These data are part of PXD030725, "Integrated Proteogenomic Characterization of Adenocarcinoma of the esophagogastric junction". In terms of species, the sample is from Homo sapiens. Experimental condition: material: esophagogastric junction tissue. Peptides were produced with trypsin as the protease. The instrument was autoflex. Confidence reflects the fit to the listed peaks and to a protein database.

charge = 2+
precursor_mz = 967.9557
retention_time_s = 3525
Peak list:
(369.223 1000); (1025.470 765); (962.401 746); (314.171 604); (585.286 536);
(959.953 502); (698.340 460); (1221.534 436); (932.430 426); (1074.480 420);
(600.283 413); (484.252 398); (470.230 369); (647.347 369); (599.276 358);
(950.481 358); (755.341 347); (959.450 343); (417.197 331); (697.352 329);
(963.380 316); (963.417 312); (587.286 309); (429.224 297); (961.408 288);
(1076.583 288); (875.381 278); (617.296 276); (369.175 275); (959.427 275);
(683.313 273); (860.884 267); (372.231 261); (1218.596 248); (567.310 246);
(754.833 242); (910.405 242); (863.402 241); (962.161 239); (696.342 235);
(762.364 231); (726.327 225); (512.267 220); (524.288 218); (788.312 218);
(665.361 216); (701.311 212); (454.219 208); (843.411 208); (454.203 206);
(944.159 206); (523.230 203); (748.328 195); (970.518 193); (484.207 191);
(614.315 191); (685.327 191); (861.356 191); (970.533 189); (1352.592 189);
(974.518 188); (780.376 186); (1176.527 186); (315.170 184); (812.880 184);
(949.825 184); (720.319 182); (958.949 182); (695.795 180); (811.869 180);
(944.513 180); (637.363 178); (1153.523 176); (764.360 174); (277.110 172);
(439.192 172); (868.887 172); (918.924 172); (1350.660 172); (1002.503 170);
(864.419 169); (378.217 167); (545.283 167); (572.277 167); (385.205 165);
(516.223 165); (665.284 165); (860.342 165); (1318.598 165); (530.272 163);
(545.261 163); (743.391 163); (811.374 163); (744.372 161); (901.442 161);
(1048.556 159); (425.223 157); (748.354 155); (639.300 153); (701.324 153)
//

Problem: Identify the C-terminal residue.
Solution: Arginine [R].

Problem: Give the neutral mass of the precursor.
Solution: The m/z less the proton mass (1.00728), all multiplied by 2, is 1933.897 Da.

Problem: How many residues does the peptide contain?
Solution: It contains 16 residues.

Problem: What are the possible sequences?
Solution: VVDLGTEFLTC(cam)DC(cam)HLR, 0.99

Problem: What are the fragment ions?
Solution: {"b3": 314.171, "b6-H2O": 567.310, "y4": 585.286, "y11++": 726.327, "y12++": 754.833, "y12++ isotope": 755.341, "y13++": 811.374, "y13++ isotope": 811.869, "y6": 860.342, "y14++": 868.887, "precursor-H2O++": 958.949, "precursor-NH3++": 959.450, "precursor-NH3++ isotope": 959.953, "b9": 974.518, "y8": 1074.480}

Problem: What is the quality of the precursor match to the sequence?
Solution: The calculated m/z comes out at 967.9586, for an error of -3.0 ppm.